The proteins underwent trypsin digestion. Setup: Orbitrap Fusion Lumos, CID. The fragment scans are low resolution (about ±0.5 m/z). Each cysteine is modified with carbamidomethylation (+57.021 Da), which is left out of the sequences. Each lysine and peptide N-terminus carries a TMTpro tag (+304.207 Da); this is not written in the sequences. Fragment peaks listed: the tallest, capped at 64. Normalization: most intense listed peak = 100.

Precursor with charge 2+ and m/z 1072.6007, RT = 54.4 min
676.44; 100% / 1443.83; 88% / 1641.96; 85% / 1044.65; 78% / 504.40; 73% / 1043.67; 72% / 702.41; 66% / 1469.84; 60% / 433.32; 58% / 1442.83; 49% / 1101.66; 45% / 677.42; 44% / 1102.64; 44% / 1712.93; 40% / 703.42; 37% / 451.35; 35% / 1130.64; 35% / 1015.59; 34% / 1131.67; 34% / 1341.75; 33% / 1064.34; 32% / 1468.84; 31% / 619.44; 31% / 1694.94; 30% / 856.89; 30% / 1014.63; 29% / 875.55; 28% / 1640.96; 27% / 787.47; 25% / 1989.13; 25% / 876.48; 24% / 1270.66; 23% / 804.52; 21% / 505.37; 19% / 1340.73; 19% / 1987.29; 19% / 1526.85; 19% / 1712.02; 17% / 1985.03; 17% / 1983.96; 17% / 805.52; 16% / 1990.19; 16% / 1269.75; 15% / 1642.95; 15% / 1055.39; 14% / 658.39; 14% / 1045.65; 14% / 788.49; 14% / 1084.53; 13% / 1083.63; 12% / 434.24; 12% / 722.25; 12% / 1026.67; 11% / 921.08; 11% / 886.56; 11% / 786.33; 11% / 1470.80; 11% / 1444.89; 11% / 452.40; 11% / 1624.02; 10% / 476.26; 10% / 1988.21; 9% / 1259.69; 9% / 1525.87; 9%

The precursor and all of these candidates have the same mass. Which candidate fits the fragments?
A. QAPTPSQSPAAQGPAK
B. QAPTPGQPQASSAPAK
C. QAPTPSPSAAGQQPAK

A fits best. Counting the matched b and y ions gives 22 for A, 11 for B and 14 for C.

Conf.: 99%
Identified fragments: 433.32 [b(1)], 434.24 [b(1) 13C], 451.35 [y(1)], 452.40 [y(1) 13C], 476.26 [a(2)], 504.40 [b(2) or y(2)-H2O], 619.44 [y(3)], 658.39 [y(4)-H2O], 676.44 [y(4)], 677.42 [y(4) 13C], 702.41 [b(4)], 703.42 [b(4) 13C], 722.25 [y(12)++], 787.47 [y(5)-NH3], 788.49 [y(5)-NH3 13C], 804.52 [y(5)], 856.89 [y(15)++], 875.55 [y(6)], 886.56 [b(6)], 1014.63 [b(7)], 1026.67 [y(8)-NH3], 1043.67 [y(8)], 1083.63 [b(8)-H2O], 1084.53 [b(8)-NH3], 1101.66 [b(8)], 1130.64 [y(9)], 1269.75 [b(10)], 1340.73 [b(11)], 1442.83 [y(12)], 1468.84 [b(12)], 1525.87 [b(13)], 1526.85 [y(13)-NH3], 1640.96 [y(14)], 1694.94 [y(15)-NH3], 1712.02 [y(15)]